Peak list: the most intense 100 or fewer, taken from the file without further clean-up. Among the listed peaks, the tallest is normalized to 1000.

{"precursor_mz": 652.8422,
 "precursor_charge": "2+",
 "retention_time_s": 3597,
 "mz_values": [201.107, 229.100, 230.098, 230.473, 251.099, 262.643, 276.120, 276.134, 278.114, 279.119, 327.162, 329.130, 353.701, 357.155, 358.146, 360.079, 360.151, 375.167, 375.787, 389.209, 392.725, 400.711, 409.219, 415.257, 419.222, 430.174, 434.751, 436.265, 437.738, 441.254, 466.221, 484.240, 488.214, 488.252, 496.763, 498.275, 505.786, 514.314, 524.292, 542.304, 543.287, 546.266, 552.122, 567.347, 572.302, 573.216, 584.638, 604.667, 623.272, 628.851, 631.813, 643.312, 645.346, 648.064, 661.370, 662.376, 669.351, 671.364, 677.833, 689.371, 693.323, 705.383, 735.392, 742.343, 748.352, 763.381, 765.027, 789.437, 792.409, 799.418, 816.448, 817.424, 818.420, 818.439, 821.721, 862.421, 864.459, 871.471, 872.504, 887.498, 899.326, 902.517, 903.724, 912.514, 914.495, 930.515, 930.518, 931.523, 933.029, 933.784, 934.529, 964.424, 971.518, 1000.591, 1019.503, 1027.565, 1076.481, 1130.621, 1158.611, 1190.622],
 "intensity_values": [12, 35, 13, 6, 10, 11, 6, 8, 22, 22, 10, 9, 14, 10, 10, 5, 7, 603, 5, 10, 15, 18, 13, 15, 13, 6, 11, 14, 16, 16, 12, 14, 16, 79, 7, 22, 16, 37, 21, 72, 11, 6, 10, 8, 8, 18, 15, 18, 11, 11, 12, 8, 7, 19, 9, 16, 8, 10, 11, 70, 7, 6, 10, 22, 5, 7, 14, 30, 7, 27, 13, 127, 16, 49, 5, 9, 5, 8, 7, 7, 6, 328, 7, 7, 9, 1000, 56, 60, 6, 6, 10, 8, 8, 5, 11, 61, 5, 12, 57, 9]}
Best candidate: RVGGATFQIPMQ 99%
Modifications: none; Error: -0.6 ppm; Explained intensity: 76%; Cleavages seen: 7 of 11; From protein: Small ribosomal subunit protein uS7 (rpsG, A5FMY4); Location: 81-92; Protein's organism: Flavobacterium johnsoniae; Observed mass: 1303.670 Da; Specificity: one end was not made by the enzyme
Peak labels:
930.515: b_9
375.167: y_3
902.517: a_9
817.424: b_8
488.252: y_4
542.304: b_6
689.371: b_7
1027.565: b_10
931.523: b_9 13C
1158.611: b_11
229.100: PM internal
789.437: a_8
799.418: b_8-H2O
278.114: y_2
524.292: b_6-H2O
400.711: b_8-NH3^2+
441.254: b_5
818.420: b_8 13C
409.219: b_8^2+
201.107: PM-CO internal
357.155: y_3-H2O
358.146: y_3-NH3
671.364: b_7-H2O
276.134: FQ internal
763.381: y_6
912.514: b_9-H2O

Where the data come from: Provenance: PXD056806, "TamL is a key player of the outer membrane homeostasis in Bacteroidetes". Taxon: Flavobacterium johnsoniae. The sample: medium: CYE medium. Enzyme used for proteolysis: trypsin. MS/MS acquired on timsTOF Pro.